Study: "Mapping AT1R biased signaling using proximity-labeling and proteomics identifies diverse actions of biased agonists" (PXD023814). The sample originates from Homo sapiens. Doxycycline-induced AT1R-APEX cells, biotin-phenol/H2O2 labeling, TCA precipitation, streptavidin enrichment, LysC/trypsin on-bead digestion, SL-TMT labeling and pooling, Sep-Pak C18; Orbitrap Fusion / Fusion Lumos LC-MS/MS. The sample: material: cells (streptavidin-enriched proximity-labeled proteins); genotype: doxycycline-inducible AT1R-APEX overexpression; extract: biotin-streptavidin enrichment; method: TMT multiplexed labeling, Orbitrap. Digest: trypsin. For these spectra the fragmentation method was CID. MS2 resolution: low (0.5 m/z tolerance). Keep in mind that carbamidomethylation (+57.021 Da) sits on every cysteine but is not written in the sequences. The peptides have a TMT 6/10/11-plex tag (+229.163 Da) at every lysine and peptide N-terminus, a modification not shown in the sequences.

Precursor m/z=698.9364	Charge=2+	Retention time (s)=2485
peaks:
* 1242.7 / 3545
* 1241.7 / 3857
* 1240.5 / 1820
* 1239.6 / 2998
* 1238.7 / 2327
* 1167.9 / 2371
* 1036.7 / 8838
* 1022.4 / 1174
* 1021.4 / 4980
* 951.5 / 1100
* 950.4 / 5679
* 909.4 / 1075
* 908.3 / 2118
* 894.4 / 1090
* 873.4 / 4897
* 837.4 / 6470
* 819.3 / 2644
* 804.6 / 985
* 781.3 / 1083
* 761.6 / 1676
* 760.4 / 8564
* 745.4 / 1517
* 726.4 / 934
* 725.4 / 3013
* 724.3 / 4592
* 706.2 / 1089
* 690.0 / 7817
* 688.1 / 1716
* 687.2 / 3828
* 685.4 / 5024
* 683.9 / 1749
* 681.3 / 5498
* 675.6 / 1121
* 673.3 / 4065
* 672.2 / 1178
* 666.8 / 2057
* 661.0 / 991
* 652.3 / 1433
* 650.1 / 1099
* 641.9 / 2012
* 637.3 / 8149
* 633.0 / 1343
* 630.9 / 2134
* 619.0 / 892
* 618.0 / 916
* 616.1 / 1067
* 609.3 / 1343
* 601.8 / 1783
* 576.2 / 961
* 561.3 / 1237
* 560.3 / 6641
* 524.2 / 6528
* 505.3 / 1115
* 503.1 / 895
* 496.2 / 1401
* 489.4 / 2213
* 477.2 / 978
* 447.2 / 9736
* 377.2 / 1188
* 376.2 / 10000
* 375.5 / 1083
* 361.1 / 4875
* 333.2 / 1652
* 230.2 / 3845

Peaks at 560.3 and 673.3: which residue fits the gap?
Gap 113.0: leucine or isoleucine (L/I), residue mass 113.1.

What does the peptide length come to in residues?
The peptide is 8 residues long.

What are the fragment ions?
y1+ = 376.2 | y2+ = 447.2 | y3+ = 560.3 | y4+ = 673.3 | y5+ = 760.4 | y6+ = 873.4 | y7+ = 1036.7 | b1+ = 361.1 | b2+ = 524.2 | b3+ = 637.3 | b4+ = 724.3 | b5+ = 837.4 | b6+ = 950.4 | b7+ = 1021.4 | b5-H2O+ = 819.3 | a1+ = 333.2 | a2+ = 496.2 | a3+ = 609.3 | p-H2O++ = 690.0 | y1+ isotope = 377.2 | y3+ isotope = 561.3 | b6+ isotope = 951.5 | b7+ isotope = 1022.4

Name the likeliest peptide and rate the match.
MYLSLIAK
Confidence in the match: 99%

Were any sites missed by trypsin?
None were missed.

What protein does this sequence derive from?
Plakophilin-2 (PKP2, Q99959), residues 685 to 692.